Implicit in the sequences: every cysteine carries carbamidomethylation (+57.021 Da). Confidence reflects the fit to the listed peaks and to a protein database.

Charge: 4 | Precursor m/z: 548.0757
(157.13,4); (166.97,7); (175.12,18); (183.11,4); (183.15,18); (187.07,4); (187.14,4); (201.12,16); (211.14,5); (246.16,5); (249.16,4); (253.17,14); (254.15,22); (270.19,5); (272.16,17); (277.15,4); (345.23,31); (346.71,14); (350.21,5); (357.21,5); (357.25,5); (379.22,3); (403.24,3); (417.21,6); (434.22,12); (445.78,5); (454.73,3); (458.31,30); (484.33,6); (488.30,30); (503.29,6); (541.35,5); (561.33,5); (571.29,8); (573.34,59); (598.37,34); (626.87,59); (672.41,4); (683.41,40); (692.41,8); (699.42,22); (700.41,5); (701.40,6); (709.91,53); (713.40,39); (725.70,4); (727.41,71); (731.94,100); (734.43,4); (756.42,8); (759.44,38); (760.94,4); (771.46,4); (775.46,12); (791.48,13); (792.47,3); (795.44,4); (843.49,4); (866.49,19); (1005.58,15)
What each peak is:
  175.12 y(1)
  246.16 y(2)
  345.23 y(3)
  458.31 y(4)
  573.34 y(5)
  672.41 y(6)
  626.87 y(11)^2+
  683.41 y(12)^2+
  731.94 y(13)^2+
  488.30 y(13)^3+
  270.19 b(2)
  484.33 b(4)
  541.35 b(5)
  598.37 b(6)
  727.41 b(7)
  709.91 b(13)^2+
  759.44 b(14)^2+
  866.49 b(16)^2+
  561.33 y(10)-18^2+
  253.17 b(2)-17
  701.40 b(13)-17^2+
  699.42 a(7)
  183.15 int(PL-28)
  187.07 int(GE)
  211.14 int(PL)
  254.15 int(LTG-18)
  272.16 int(LTG)
  692.41 int(PLIRPD)
Rank 1: IRLTGGEPLIRPDVVDIVAR (0.99)
PTMs: none; Formula: C97H169N29O28; Calculated monoisotopic mass: 2188.2692 Da; Intensity explained: 76%; Bond coverage: 14 of 19; Species: Mus musculus; Neutral mass: 2188.274 Da; Order taken from the database: I1-R2, L3-T4, I10-D13

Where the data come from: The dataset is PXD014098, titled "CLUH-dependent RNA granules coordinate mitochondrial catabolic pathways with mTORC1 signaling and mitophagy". The origin of the sample is Mus musculus. The protein sample was treated with trypsin for digestion. Spectra were acquired by HCD fragmentation; the instrument was Q Exactive.